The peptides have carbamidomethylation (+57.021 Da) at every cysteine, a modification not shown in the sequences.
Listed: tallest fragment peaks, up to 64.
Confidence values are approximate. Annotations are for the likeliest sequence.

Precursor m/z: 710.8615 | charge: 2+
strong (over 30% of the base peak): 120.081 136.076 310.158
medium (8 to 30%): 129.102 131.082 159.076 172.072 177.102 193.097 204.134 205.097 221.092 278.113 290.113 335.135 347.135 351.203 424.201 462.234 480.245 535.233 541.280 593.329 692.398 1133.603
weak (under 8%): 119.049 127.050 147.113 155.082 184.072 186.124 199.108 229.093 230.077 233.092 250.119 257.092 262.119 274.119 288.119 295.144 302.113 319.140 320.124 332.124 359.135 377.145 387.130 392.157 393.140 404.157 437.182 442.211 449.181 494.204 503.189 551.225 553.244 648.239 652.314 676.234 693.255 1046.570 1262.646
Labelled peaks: imm. F = 120.08, y(3) = 351.20, y(2) = 204.13, y(5) = 593.33, y(4) = 480.25, y(6) = 692.40, b(2) = 159.08, a(2) = 131.08, y(8) = 1133.60, y(1)-18 = 129.10, y(4)-18 = 462.23, internal SK(bio)V = 541.28, y(1) = 147.11, y(7) = 1046.57, y(9) = 1262.65, y(2)-18 = 186.12, b(3) = 288.12
Peptide: SAESK(bio)VIEFGK (90%)
Modifications: biotinylation on K5; Chemical formula: C63H101N15O20S; Calculated monoisotopic mass: 1419.7068 Da; Precursor mass error: +1.2 ppm; Bonds covered: 9 of 10; From protein: E3 SUMO-protein ligase RanBP2 (Ranbp2, Q9ERU9); Position in protein: 992-1002; Neutral mass: 1419.708 Da; Order not shown by the fragments: S1-A2

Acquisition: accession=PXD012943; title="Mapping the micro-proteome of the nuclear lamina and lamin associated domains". Species of origin: Mus musculus. Protease used: trypsin. Which instrument and fragmentation? LTQ Orbitrap and HCD.